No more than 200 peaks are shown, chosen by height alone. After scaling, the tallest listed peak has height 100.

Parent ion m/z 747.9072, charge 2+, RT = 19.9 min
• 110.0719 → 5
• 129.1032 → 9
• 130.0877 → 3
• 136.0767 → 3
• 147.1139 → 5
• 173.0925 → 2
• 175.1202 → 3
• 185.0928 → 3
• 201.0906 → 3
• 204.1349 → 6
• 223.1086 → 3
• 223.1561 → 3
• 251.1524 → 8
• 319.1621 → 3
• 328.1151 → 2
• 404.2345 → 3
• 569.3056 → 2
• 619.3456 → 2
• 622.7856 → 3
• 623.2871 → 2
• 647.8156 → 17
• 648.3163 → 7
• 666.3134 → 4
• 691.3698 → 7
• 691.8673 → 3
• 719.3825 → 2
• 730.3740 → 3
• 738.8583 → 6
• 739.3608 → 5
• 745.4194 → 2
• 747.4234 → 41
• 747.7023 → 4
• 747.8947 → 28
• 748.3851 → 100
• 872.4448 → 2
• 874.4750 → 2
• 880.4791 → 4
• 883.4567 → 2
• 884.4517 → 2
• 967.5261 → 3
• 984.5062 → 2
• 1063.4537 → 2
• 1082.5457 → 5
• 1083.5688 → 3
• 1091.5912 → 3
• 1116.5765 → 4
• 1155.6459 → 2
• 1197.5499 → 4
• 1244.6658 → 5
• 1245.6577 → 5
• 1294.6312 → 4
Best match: LHKNQEILDAWK
Confidence: 99%
Chemical formula: C68H107N19O19 | Bond coverage: 6 of 11 | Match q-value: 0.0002 | Protein: Uncharacterized protein (DEACI_0292, A0A8S0XAB8) | Species: Acididesulfobacillus acetoxydans | Measured neutral mass: 1493.800 Da | Order not fixed by the main ion series: N4-Q5, E6-D9, A10-W11
Annotation:
  110.0719 imm. H
  129.1032 y1-H2O
  130.0877 y1-NH3
  147.1139 y1
  223.1561 a2
  251.1524 b2
  404.2345 y3
  691.3698 y11²⁺
  691.8673 y11²⁺+i
  874.4750 y7
  1091.5912 b9
  1116.5765 y9
  1244.6658 y10

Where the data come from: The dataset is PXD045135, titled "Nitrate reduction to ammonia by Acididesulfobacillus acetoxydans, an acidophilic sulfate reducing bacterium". organism=Acididesulfobacillus acetoxydans. Experimental condition: strain: DSM 29876; material: cells; medium: anoxic basal medium with glycerol and yeast extract; time: mid-exponential phase; treatment: nitrate as electron acceptor (20 mM nitrate). Enzymatic digestion was performed using trypsin. Measured on Orbitrap Exploris 480 (HCD).